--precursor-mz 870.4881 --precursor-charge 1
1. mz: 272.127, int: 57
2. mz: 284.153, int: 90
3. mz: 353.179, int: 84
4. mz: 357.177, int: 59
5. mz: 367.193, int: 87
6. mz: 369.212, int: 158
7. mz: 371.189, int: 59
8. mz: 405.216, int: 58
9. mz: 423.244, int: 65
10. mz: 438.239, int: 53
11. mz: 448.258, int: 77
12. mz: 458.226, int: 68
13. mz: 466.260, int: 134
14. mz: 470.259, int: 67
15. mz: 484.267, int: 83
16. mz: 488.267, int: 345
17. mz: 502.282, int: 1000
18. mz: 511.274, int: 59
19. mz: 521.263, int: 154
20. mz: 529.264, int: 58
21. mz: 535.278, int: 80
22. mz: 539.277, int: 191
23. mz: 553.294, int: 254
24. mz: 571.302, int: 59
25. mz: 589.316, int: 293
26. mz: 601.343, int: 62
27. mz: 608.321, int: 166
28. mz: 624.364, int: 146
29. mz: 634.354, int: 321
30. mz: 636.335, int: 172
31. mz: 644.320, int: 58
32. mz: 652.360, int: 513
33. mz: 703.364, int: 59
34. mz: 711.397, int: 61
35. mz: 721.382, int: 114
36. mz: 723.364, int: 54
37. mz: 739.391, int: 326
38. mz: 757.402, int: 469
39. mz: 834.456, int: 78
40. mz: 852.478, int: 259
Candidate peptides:
  LPASPSVSL, high
Calculated monoisotopic mass: 869.4858 Da
Mass error: -5.8 ppm
Bonds covered: 7 of 8
Source protein: Ectoderm-neural cortex protein 1 (ENC1, O14682)
Organism: Homo sapiens
Order not fixed by the main ion series: P2-A3
Peak annotations:
1. mz: 272.127, int: 57 ?
2. mz: 284.153, int: 90 internal PSV
3. mz: 353.179, int: 84 internal PASP
4. mz: 357.177, int: 59 ?
5. mz: 367.193, int: 87 ?
6. mz: 369.212, int: 158 b4+
7. mz: 371.189, int: 59 internal SPSV
8. mz: 405.216, int: 58 ?
9. mz: 423.244, int: 65 ?
10. mz: 438.239, int: 53 ?
11. mz: 448.258, int: 77 ?
12. mz: 458.226, int: 68 ?
13. mz: 466.260, int: 134 b5+
14. mz: 470.259, int: 67 ?
15. mz: 484.267, int: 83 y5-H2O+
16. mz: 488.267, int: 345 ?
17. mz: 502.282, int: 1000 y5+
18. mz: 511.274, int: 59 ?
19. mz: 521.263, int: 154 ?
20. mz: 529.264, int: 58 ?
21. mz: 535.278, int: 80 b6-H2O+
22. mz: 539.277, int: 191 internal PASPSV
23. mz: 553.294, int: 254 b6+
24. mz: 571.302, int: 59 y6-H2O+
25. mz: 589.316, int: 293 y6+
26. mz: 601.343, int: 62 ?
27. mz: 608.321, int: 166 ?
28. mz: 624.364, int: 146 a7+
29. mz: 634.354, int: 321 b7-H2O+
30. mz: 636.335, int: 172 ?
31. mz: 644.320, int: 58 ?
32. mz: 652.360, int: 513 b7+
33. mz: 703.364, int: 59 ?
34. mz: 711.397, int: 61 a8+
35. mz: 721.382, int: 114 b8-H2O+
36. mz: 723.364, int: 54 ?
37. mz: 739.391, int: 326 b8+
38. mz: 757.402, int: 469 y8+
39. mz: 834.456, int: 78 ?
40. mz: 852.478, int: 259 parent-H2O+

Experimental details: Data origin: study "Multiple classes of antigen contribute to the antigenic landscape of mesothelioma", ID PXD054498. The sample originates from Homo sapiens. The sample: material: pleural effusion cells; clinical group: epithelioid malignant pleural mesothelioma; extract: HLA class I peptides (W6/32 immunoprecipitation). Note that the peptides were measured with no protease digestion. Measurements were performed with Bruker Daltonics timsTOF series as the instrument.